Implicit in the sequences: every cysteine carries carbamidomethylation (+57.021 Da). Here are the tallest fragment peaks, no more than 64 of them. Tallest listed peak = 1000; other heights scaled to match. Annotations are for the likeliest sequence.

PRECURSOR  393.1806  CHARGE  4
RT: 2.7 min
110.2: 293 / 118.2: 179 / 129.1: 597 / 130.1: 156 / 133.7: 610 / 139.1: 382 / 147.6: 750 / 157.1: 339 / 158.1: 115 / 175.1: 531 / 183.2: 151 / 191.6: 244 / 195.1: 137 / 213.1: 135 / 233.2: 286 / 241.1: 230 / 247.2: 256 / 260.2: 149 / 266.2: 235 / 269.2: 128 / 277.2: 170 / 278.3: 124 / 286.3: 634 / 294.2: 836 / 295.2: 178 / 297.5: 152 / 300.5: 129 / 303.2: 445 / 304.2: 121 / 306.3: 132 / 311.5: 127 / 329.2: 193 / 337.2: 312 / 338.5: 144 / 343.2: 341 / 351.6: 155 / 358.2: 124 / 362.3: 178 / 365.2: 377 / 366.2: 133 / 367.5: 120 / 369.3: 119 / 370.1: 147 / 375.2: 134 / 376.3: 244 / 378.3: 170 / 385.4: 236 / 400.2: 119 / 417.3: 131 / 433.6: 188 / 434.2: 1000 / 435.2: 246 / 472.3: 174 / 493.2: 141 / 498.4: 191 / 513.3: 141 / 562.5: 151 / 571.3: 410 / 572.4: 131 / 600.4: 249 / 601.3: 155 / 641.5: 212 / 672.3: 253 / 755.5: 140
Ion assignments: y1 at 175.1, y2 at 303.2, y3 at 434.2, y4 at 571.3, y4²⁺ at 286.3, y5 at 672.3, b2 at 294.2, b2²⁺ at 147.6, b3 at 365.2, b3²⁺ at 183.2, b4 at 493.2, b4²⁺ at 247.2, b6²⁺ at 376.3, y1-H2O at 157.1, b2-NH3 at 277.2, a1 at 129.1, a2 at 266.2, a3 at 337.2, Imm-H at 110.2, b3 isotope at 366.2, y3 isotope at 435.2, y4 isotope at 572.4
Possible peptides:
- RHAQEEM[+15.9949]THMQR (confidence 0.99)
PTMs: oxidation on M7
Chemical formula: C61H100N24O21S2
Error: -0.2 ppm
Protein: Bacterial non-heme ferritin (ftnA, P0A9A0)
Organism: Escherichia coli
Stretches of unproven order: R1-H2

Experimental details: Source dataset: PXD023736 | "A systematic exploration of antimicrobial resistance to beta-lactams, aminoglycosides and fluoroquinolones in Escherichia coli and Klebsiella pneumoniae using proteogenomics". The sample was taken from Escherichia coli. The protease here was trypsin. Fragmentation by HCD; spectra measured on Orbitrap Fusion Lumos. Fragment tolerance: 0.5 m/z.